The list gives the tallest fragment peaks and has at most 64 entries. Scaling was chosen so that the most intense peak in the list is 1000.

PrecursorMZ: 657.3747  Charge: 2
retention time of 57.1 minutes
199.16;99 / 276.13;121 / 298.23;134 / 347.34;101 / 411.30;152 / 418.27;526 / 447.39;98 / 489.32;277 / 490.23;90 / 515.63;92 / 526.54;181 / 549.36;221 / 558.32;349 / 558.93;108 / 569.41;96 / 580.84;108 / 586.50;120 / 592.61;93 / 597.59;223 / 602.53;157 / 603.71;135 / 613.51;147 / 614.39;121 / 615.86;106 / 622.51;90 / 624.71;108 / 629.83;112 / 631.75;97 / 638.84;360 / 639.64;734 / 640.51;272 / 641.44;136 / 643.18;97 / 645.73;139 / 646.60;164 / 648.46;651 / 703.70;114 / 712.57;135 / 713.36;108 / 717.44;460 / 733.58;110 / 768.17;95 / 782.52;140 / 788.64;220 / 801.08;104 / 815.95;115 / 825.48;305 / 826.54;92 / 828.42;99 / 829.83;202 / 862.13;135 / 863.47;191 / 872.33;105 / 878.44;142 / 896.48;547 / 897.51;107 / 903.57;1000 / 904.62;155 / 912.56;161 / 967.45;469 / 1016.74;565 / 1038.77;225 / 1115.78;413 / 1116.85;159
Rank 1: VVVLDADLAAATR
Conf.: near certain
PTMs: none; Molecular formula: C57H100N16O19; Theoretical neutral mass: 1312.7351 Da; Precursor error: -0.2 ppm; Matched intensity: 59%; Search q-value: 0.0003; Protein match: Transketolase (SAMN02745229_00876, A0A1M5V571); Location: 27-39
Interpreted peaks: y9 at 903.57 | precursor-18^2 at 648.46 | y10 at 1016.74 | b9 at 896.48 | y4 at 418.27 | b10 at 967.45 | y7 at 717.44 | y11 at 1115.78 | y11^2 at 558.32 | b8 at 825.48 | y5 at 489.32 | b11 at 1038.77 | b6 at 597.59 | y8 at 788.64 | b5 at 526.54 | y11+i at 1116.85 | y6 at 602.53 | y9+i at 904.62 | b4 at 411.30 | b7 at 712.57 | b3 at 298.23 | y2 at 276.13 | b9+i at 897.51 | y3 at 347.34 | b2 at 199.16 | b8+i at 826.54 | y5+i at 490.23

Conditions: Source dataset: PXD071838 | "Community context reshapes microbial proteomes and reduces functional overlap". Peptides were produced with trypsin as the protease. Fragmented using CID. MS2 resolution: low (0.5 m/z tolerance).